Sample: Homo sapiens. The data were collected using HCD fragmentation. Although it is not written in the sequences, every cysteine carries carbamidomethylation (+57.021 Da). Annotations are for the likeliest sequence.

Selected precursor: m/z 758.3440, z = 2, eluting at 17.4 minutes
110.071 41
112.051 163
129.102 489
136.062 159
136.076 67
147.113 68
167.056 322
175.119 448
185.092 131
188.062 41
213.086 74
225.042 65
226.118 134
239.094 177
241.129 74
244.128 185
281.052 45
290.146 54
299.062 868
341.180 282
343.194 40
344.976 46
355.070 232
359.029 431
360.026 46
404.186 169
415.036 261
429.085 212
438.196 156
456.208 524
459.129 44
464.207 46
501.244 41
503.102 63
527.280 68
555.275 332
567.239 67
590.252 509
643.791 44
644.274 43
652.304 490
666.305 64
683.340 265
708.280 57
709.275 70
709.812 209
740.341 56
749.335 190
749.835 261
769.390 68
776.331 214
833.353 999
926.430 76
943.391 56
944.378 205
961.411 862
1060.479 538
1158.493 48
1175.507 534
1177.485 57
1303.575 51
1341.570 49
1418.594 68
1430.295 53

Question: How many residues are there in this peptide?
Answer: Residue count: 13.

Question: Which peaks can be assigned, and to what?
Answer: 175.12: y1 +R, 290.15: y2 +D, 404.19: y3 +N, 590.25: y5 +GE, 776.33: y6 +W, 833.35: y7 +G, 961.41: y8 +Q, 1060.48: y9 +V, 1175.51: y10 +D, 652.30: y11++ +K, 709.81: y12++ +D, 213.09: b2 +PD, 341.18: b3 +K, 456.21: b4 +D, 555.28: b5 +V, 683.34: b6 +Q, 926.43: b8 +GW, 1341.57: b12, 943.39: y8-H2O, 944.38: y8-NH3, 643.79: y11-NH3++, 438.20: b4-H2O, 666.31: b6-NH3, 185.09: a2, 527.28: a5, 749.34: precursor-H2O++, 749.84: precursor-NH3++, 244.13: int DK

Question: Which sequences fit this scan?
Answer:
1. PDKDVQGWGENDR (near certain, 99%)

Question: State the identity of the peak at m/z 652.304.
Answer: The annotation at m/z 652.304 is y11++, which stands for the last 11 residues (KDVQGWGENDR), charge 2+.

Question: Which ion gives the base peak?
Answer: The m/z 833.353 peak is y7, meaning the last 7 residues (GWGENDR), charge 1+.

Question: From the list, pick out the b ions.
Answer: b2, b3, b4, b5, b6, b8 and b12.

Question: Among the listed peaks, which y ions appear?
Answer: y1, y2, y3, y5, y6, y7, y8, y9, y10, y11 and y12.